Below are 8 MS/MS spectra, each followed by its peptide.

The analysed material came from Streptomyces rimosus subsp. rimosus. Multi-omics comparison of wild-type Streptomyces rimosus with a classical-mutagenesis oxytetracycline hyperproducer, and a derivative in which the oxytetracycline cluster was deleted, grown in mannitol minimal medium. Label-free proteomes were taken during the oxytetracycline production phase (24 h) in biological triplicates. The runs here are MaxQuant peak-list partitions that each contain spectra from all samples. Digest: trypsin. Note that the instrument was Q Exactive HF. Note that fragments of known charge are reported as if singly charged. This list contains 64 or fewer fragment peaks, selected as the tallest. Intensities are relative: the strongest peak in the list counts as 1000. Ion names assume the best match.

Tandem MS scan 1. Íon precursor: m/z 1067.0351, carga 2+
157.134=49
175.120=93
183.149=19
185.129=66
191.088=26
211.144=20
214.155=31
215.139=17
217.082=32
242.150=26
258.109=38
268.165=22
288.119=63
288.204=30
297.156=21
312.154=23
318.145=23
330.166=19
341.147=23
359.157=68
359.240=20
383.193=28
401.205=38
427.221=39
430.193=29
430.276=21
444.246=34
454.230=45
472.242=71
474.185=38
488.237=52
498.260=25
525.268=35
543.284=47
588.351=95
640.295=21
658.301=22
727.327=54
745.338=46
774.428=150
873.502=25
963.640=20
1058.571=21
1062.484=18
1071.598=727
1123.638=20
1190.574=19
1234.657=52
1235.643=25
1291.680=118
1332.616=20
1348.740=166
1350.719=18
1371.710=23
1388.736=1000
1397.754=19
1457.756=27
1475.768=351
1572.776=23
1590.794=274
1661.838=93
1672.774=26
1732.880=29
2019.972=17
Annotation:
| m/z | ion |
|---|---|
| 157.134 | a2+ |
| 175.120 | y1+ |
| 185.129 | b2+ |
| 215.139 | LT internal |
| 217.082 | TD internal |
| 258.109 | DAA internal |
| 268.165 | b3-H2O+ |
| 288.119 | TDA internal |
| 288.204 | y2+ |
| 312.154 | LTD-H2O internal |
| 318.145 | PGY internal |
| 330.166 | LTD internal |
| 359.157 | TDAA internal |
| 359.240 | y3+ |
| 383.193 | b4-H2O+ |
| 401.205 | b4+ |
| 430.276 | y4+ |
| 444.246 | a5+ |
| 454.230 | b5-H2O+ |
| 472.242 | b5+ |
| 525.268 | b6-H2O+ |
| 543.284 | b6+ |
| 588.351 | y6+ |
| 640.295 | b7-H2O+ |
| 658.301 | b7+ |
| 727.327 | b8-H2O+ |
| 745.338 | b8+ |
| 774.428 | y7+ |
| 873.502 | y8+ |
| 1062.484 | b11+ |
| 1071.598 | y10+ |
| 1234.657 | y11+ |
| 1291.680 | y12+ |
| 1371.710 | y13-NH3+ |
| 1388.736 | y13+ |
| 1457.756 | y14-H2O+ |
| 1475.768 | y14+ |
| 1572.776 | y15-H2O+ |
| 1590.794 | y15+ |
| 1661.838 | y16+ |
| 1732.880 | y17+ |
Peptide matches:
  ALTDAADSPGYPTVWGTAALR (confidence 0.99)
Mass error: +0.9 ppm
Share of listed intensity explained: 85%
Organism: Streptomyces rimosus
Residues the ladder does not order: A1-L2, T3-D4, P12-T13, G16-T17

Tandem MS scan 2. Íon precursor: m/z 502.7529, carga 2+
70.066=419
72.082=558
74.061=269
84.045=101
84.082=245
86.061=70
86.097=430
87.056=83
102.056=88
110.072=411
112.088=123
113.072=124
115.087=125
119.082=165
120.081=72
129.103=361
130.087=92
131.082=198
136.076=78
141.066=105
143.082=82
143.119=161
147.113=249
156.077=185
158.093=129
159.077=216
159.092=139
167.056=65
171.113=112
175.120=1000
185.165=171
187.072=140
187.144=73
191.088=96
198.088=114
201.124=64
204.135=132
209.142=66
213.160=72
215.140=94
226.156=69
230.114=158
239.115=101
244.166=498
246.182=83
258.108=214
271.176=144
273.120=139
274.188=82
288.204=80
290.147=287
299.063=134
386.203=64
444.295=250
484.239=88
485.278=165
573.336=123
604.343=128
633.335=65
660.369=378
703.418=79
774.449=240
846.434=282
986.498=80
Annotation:
| m/z | ion |
|---|---|
| 72.082 | imm V |
| 74.061 | imm T |
| 84.045 | imm E-H2O |
| 86.097 | imm L/I |
| 102.056 | imm E |
| 112.088 | imm R-NH3 |
| 131.082 | a2+ |
| 141.066 | b2-H2O+ |
| 158.093 | y1-NH3+ |
| 159.077 | b2+ |
| 175.120 | y1+ |
| 198.088 | b3-H2O+ |
| 271.176 | y2-NH3+ |
| 288.204 | y2+ |
| 386.203 | y7-H2O++ |
| 444.295 | y4+ |
| 573.336 | y5+ |
| 660.369 | y6+ |
| 846.434 | y8+ |
Peptide matches:
  GTGESEGVLR (confidence 0.99)
Mass error: -2.2 ppm
Share of listed intensity explained: 41%
Organism: Streptomyces rimosus
Residues the ladder does not order: G1-T2, G3-E4, G7-V8

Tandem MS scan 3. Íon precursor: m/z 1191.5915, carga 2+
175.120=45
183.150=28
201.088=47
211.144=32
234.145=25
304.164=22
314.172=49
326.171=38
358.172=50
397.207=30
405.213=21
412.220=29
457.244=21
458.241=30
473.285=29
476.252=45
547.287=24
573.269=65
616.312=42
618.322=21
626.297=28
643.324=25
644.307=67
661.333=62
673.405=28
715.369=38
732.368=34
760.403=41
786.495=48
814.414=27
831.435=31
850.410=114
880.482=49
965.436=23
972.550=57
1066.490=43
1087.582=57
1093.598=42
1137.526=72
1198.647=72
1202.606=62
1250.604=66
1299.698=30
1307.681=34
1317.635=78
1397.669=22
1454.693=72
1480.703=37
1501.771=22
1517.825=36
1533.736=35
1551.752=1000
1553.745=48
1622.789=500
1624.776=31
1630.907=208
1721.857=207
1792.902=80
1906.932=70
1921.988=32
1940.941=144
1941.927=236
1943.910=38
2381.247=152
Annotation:
| m/z | ion |
|---|---|
| 175.120 | y1+ |
| 201.088 | AE internal |
| 304.164 | b3+ |
| 358.172 | y3-NH3+ |
| 405.213 | b4+ |
| 458.241 | b5-H2O+ |
| 476.252 | b5+ |
| 547.287 | y5+ |
| 573.269 | b6-NH3+ |
| 618.322 | y6+ |
| 643.324 | b7-H2O+ |
| 644.307 | b7-NH3+ |
| 661.333 | b7+ |
| 760.403 | b8+ |
| 814.414 | b9-NH3+ |
| 831.435 | b9+ |
| 850.410 | y8+ |
| 965.436 | y9+ |
| 1066.490 | y10+ |
| 1137.526 | y11+ |
| 1250.604 | y12+ |
| 1299.698 | b14-NH3+ |
| 1397.669 | y13+ |
| 1454.693 | y14+ |
| 1533.736 | y15-H2O+ |
| 1551.752 | y15+ |
| 1622.789 | y16+ |
| 1721.857 | y17+ |
| 1792.902 | y18+ |
| 1906.932 | b20+ |
Peptide matches:
  FGVTANAVAPGFIATDMTAATAER (confidence 0.99)
Mass error: -0.0 ppm
Share of listed intensity explained: 60%
Organism: Streptomyces rimosus
Residues the ladder does not order: F1-V3, M17-T18, T21-E23

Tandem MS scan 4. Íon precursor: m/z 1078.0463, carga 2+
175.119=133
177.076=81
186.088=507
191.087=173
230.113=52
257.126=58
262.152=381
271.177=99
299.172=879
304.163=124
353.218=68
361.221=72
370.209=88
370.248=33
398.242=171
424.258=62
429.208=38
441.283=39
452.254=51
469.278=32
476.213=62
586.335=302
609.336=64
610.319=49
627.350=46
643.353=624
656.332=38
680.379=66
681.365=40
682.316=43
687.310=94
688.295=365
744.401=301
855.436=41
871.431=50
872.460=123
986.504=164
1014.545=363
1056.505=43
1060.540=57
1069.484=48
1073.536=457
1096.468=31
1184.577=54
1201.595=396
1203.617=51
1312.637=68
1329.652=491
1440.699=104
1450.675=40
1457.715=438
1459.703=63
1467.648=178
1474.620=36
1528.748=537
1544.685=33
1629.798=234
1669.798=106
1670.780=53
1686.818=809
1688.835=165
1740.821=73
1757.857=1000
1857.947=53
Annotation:
| m/z | ion |
|---|---|
| 175.119 | y1+ |
| 186.088 | b2+ |
| 230.113 | QT internal |
| 257.126 | QQ internal |
| 262.152 | y2+ |
| 271.177 | a3+ |
| 299.172 | b3+ |
| 361.221 | y3+ |
| 370.248 | a4+ |
| 398.242 | b4+ |
| 429.208 | TAQQ internal |
| 441.283 | a5+ |
| 452.254 | b5-NH3+ |
| 469.278 | b5+ |
| 586.335 | y5+ |
| 609.336 | b7-H2O+ |
| 610.319 | b7-NH3+ |
| 627.350 | b7+ |
| 643.353 | y6+ |
| 680.379 | b8-H2O+ |
| 744.401 | y7+ |
| 855.436 | y8-NH3+ |
| 872.460 | y8+ |
| 986.504 | y9+ |
| 1056.505 | y10-NH3+ |
| 1073.536 | y10+ |
| 1184.577 | y11-NH3+ |
| 1201.595 | y11+ |
| 1312.637 | y12-NH3+ |
| 1329.652 | y12+ |
| 1440.699 | y13-NH3+ |
| 1457.715 | y13+ |
| 1528.748 | y14+ |
| 1629.798 | y15+ |
| 1669.798 | y16-NH3+ |
| 1686.818 | y16+ |
| 1740.821 | y17-NH3+ |
| 1757.857 | y17+ |
Peptide matches:
  ANLVAGTAQQQSNQTGPQVSR (confidence 0.99)
Mass error: +0.1 ppm
Share of listed intensity explained: 79%
Organism: Streptomyces rimosus
Residues the ladder does not order: A1-N2, P17-Q18

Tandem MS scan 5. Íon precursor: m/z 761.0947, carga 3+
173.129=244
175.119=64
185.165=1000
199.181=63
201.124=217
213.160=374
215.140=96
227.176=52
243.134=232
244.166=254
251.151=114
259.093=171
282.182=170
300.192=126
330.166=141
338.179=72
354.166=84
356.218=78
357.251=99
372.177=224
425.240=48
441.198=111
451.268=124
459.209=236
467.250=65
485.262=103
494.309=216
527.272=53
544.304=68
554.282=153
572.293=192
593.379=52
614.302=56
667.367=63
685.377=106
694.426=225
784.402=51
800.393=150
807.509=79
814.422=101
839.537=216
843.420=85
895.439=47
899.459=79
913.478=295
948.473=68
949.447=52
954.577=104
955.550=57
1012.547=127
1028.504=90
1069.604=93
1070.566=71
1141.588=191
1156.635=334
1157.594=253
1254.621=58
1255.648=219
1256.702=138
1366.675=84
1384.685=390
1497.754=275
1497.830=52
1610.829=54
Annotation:
| m/z | ion |
|---|---|
| 185.165 | a2+ |
| 213.160 | b2+ |
| 244.166 | y2+ |
| 282.182 | b3-H2O+ |
| 300.192 | b3+ |
| 330.166 | SLE internal |
| 354.166 | LEE-H2O internal |
| 356.218 | ELL internal |
| 357.251 | y3+ |
| 372.177 | LEE internal |
| 451.268 | ITVH internal |
| 459.209 | SLEE internal |
| 485.262 | LEEL internal |
| 494.309 | y4+ |
| 593.379 | y5+ |
| 694.426 | y6+ |
| 807.509 | y7+ |
| 954.577 | y8+ |
| 1069.604 | y9+ |
| 1156.635 | y10+ |
| 1497.830 | y13+ |
Peptide matches:
  LVSLEELLEVSDFITVHLPK (confidence 0.99)
Mass error: +0.2 ppm
Share of listed intensity explained: 44%
Organism: Streptomyces rimosus
Residues the ladder does not order: L1-V2, L4-L7, L8-V10, P19-K20

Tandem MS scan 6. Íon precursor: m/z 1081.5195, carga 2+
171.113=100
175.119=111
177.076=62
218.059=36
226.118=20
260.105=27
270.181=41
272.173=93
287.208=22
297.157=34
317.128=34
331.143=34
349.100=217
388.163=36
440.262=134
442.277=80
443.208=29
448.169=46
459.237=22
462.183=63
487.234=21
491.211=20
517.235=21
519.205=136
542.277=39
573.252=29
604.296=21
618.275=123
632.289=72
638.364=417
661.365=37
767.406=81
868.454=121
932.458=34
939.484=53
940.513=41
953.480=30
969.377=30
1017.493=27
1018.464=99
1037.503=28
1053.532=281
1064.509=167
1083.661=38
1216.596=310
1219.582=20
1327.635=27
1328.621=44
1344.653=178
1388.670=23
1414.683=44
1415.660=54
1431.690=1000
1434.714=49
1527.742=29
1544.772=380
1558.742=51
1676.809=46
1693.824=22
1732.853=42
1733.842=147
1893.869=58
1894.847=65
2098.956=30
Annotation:
| m/z | ion |
|---|---|
| 171.113 | b2+ |
| 175.119 | y1+ |
| 218.059 | C[Carbamidomethyl]G internal |
| 260.105 | VC[Carbamidomethyl] internal |
| 270.181 | b3+ |
| 272.173 | y2+ |
| 317.128 | VC[Carbamidomethyl]G internal |
| 331.143 | AVC[Carbamidomethyl] internal |
| 349.100 | C[Carbamidomethyl]GM internal |
| 388.163 | AVC[Carbamidomethyl]G internal |
| 440.262 | y4+ |
| 448.169 | VC[Carbamidomethyl]GM internal |
| 459.237 | a5+ |
| 462.183 | C[Carbamidomethyl]GMI internal |
| 487.234 | b5+ |
| 618.275 | b6+ |
| 638.364 | y6+ |
| 767.406 | y7+ |
| 868.454 | y8+ |
| 939.484 | y9+ |
| 1053.532 | y10+ |
| 1216.596 | y11+ |
| 1327.635 | y12-NH3+ |
| 1344.653 | y12+ |
| 1431.690 | y13+ |
| 1527.742 | y14-NH3+ |
| 1544.772 | y14+ |
Peptide matches:
  VAVC[Carbamidomethyl]GMISQYNATEPTPAPR (confidence 0.99)
Mass error: -2.4 ppm
Share of listed intensity explained: 69%
Organism: Streptomyces rimosus
Residues the ladder does not order: V1-A2, C4-G5, P15-T16, P17-A18

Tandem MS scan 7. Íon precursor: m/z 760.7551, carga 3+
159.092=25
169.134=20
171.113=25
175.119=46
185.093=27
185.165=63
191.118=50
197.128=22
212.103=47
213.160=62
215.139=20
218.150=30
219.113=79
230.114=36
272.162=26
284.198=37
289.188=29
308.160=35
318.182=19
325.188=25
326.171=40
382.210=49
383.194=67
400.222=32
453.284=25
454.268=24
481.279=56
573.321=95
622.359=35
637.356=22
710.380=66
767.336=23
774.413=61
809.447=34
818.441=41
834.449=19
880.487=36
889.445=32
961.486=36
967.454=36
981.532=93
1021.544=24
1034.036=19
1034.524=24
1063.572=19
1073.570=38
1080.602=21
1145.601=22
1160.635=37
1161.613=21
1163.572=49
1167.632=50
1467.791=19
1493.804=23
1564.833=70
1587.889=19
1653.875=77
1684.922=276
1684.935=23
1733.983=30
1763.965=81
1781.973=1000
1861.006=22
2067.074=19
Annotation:
| m/z | ion |
|---|---|
| 159.092 | imm W |
| 169.134 | VP-CO internal |
| 171.113 | LG internal |
| 197.128 | VP internal |
| 212.103 | b2-H2O+ |
| 215.139 | TL internal |
| 218.150 | y2+ |
| 230.114 | b2+ |
| 272.162 | y3-NH3+ |
| 289.188 | y3+ |
| 325.188 | b3-H2O+ |
| 326.171 | b3-NH3+ |
| 382.210 | b4-H2O+ |
| 383.194 | b4-NH3+ |
| 400.222 | b4+ |
| 481.279 | b5-H2O+ |
| 622.359 | y6+ |
| 1684.922 | y16+ |
| 1763.965 | y17-H2O+ |
| 1781.973 | y17+ |
Peptide matches:
  QTLGVPPGGWALIRPDGYLAAK (confidence 0.90)
Mass error: +0.4 ppm
Share of listed intensity explained: 54%
Organism: Streptomyces rimosus
Residues the ladder does not order: Q1-T2, L3-G4, P7-D16, G17-L19, A21-K22

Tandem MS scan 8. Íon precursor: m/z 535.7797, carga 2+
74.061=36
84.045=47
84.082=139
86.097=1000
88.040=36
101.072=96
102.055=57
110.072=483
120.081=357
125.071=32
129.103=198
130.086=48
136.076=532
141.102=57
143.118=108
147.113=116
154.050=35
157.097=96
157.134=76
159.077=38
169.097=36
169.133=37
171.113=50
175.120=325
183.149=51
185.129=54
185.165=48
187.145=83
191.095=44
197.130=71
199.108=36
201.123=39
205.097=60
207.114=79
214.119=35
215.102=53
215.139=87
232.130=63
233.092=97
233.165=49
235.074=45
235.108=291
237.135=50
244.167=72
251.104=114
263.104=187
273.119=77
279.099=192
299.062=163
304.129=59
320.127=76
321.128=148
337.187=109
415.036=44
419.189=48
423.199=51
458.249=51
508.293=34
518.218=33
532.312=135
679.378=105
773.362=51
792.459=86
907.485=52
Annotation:
| m/z | ion |
|---|---|
| 84.045 | imm Q-NH3 |
| 84.082 | imm K-NH3 |
| 86.097 | imm L/I |
| 88.040 | imm D |
| 101.072 | imm Q |
| 120.081 | imm F |
| 129.103 | y1-H2O+ |
| 130.086 | y1-NH3+ |
| 136.076 | imm Y |
| 147.113 | y1+ |
| 251.104 | a2+ |
| 273.119 | GSQ internal |
| 279.099 | b2+ |
| 532.312 | y5+ |
| 679.378 | y6+ |
| 792.459 | y7+ |
| 907.485 | y8+ |
Peptide matches:
  YDLFGSQLK (confidence 0.99)
Mass error: +0.4 ppm
Share of listed intensity explained: 46%
Organism: Streptomyces rimosus
Residues the ladder does not order: G5-L8